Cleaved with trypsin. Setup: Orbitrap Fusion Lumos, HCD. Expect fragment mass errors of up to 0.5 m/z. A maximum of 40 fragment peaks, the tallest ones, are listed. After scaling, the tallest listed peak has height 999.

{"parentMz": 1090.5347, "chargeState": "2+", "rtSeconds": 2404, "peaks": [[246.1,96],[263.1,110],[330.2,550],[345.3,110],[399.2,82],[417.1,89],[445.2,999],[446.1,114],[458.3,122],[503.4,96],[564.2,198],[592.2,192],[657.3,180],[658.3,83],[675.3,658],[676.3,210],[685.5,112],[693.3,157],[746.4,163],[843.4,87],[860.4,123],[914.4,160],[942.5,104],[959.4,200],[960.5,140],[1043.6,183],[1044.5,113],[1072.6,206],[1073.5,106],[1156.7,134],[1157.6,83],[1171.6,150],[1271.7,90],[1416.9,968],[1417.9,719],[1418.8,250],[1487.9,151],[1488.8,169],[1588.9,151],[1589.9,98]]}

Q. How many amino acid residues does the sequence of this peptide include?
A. It has 19 residues.

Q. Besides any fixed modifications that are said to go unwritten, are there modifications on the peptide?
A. Yes. Modification(s): cyclisation to pyroglutamate on the N-terminus and oxidation on M3.

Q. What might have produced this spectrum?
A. (-17.03)-QAM(+15.99)DFTAPYLENDQVIVVK [confident]

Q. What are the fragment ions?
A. 246.1 y2 | 330.2 b3 | 345.3 y3 | 417.1 a4 | 445.2 b4 | 446.1 b4 isotope | 458.3 y4 | 564.2 a5 | 592.2 b5 | 675.3 b6-H2O | 685.5 y6 | 693.3 b6 | 746.4 b7-H2O | 843.4 b8-H2O | 914.4 y8 | 1043.6 y9 | 1044.5 y9 isotope | 1156.7 y10 | 1157.6 y10 isotope | 1416.9 y12 | 1417.9 y12 isotope | 1487.9 y13 | 1488.8 y13 isotope | 1588.9 y14 | 1589.9 y14 isotope